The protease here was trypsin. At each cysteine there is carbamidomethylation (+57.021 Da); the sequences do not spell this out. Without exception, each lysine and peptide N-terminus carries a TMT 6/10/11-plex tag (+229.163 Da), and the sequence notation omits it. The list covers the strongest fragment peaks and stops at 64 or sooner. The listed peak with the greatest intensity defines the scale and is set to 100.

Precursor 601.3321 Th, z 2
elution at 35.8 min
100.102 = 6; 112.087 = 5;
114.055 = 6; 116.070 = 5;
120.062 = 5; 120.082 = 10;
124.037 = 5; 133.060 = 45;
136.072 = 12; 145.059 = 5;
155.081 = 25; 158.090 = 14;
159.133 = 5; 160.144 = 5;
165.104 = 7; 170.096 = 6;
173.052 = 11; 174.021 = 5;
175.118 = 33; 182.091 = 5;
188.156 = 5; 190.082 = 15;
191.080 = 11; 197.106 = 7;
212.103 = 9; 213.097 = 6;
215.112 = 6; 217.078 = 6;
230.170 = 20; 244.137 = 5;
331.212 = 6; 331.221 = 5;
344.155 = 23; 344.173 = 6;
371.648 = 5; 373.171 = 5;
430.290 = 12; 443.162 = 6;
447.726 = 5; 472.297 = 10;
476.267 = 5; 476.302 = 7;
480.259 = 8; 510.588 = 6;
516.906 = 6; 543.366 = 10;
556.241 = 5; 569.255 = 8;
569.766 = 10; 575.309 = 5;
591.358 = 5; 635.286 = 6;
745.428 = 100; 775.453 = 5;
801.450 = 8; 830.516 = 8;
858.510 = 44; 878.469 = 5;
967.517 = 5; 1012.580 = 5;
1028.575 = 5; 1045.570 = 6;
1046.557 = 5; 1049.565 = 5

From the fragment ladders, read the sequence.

The precursor has m/z 601.3321 and charge 2+, which gives a neutral mass of 1200.650 Da.

For the y series, read from the C-terminus and start from water plus a proton (19.018):
y1 133.060: +114.042 = N
y2 190.082: +57.022 = G
y4 344.155: +154.073 = maybe G + P; order not shown
Step from the final y ion to the whole peptide (MH+): 857.50 = unidentified residues

b series | from N-terminus | start H+ (1.007):
b1 331.221: +330.214 = T with the terminal +229.16
b2 430.290: +99.069 = V
b3 543.366: +113.076 = L/I
b5 745.428: +202.062 = maybe A + M, or D + S; order not shown
b6 858.510: +113.082 = L/I
b8 1012.580: +154.070 = maybe G + P; order not shown
Mass difference, last b ion to MH+ minus H2O: 171.07 = maybe G + N; order not shown

What the steps support is TVL{202.062}L{154.070}GN; they leave the rest open. L = Leu or Ile.

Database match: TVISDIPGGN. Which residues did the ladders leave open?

202.062: SD, 202.059 by calculation
154.070: PG, 154.074 by calculation
The whole peptide comes to 1200.655 Da, against 1200.650 measured.

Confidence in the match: 99%
Peak labels: 133.06 [y(1)] | 173.05 [y(2)-NH3] | 190.08 [y(2)] | 212.10 [internal PGG] | 230.17 [intact tag] | 331.22 [b(1)] | 344.16 [y(4)] | 430.29 [b(2)] | 543.37 [b(3)] | 745.43 [b(5)] | 830.52 [a(6)] | 858.51 [b(6)] | 1012.58 [b(8)]